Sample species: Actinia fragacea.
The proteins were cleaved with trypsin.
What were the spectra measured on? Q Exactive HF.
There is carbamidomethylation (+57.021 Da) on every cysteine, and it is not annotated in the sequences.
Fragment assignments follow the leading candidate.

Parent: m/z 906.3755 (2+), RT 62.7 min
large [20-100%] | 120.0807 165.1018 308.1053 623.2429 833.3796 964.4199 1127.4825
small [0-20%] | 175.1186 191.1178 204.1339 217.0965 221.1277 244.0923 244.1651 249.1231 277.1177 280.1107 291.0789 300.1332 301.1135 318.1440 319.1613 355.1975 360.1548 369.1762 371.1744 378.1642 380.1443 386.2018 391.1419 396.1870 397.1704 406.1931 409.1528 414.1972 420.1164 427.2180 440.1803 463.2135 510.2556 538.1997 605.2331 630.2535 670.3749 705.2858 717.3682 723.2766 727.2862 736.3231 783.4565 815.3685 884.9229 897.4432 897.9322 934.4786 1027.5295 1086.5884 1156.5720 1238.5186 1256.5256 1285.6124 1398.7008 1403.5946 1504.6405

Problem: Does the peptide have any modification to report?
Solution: Nope.

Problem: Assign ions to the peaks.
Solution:
204.1339,y2
319.1613,y3
406.1931,y4
463.2135,y5
623.2429,y6
736.3231,y7
833.3796,y8
964.4199,y9
1127.4825,y10
1256.5256,y11
1403.5946,y12
1504.6405,y13
308.1053,b2
409.1528,b3
605.2331,y6-H2O
360.1548,y7-NH3^2
815.3685,y8-H2O
1238.5186,y11-H2O
391.1419,b3-H2O
280.1107,a2
221.1277,int. TF-CO
249.1231,int. TF
277.1177,int. FE
371.1744,int. PIC
378.1642,int. TFE
420.1164,int. CGSD
440.1803,int. FEY
630.2535,int. PICGSD
120.0807,imm(F)

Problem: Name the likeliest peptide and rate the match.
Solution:
- FCTFEYMPICGSDGK 0.99